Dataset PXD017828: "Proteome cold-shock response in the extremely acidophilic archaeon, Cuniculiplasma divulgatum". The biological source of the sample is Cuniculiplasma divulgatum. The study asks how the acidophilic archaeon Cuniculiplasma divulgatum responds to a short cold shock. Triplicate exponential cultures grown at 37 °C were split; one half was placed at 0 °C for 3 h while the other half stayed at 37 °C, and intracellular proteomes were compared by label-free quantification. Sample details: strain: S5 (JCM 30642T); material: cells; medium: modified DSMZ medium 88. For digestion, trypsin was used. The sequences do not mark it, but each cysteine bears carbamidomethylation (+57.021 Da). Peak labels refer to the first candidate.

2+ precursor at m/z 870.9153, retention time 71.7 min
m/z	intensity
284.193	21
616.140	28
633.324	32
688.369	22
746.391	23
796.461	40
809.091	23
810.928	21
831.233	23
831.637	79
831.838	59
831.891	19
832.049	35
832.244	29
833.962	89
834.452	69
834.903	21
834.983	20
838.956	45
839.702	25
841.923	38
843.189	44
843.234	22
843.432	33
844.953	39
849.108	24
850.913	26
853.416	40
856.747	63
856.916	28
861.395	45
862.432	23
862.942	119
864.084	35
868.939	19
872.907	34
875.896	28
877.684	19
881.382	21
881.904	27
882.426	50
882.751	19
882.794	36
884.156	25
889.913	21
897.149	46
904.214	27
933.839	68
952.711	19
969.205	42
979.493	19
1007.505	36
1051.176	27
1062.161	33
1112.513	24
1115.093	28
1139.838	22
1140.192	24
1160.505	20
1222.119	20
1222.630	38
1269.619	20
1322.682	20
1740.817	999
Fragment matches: 633.324 y5, 746.391 y6 +I, 1007.505 y8 +NF, 1269.619 y10 +DF, 1740.817 prec
Assignment: VNEEDFNFIEELSR
Est. probability: 0.90
PTMs: none
Molecular formula: C76H113N19O28
From protein: GNAT family N-acetyltransferase (CPM_1664, A0A1N5W7V6)
Neutral mass: 1739.816 Da
Order not fixed by the main ion series: V1-E4, D5-F6, N7-F8, E10-R14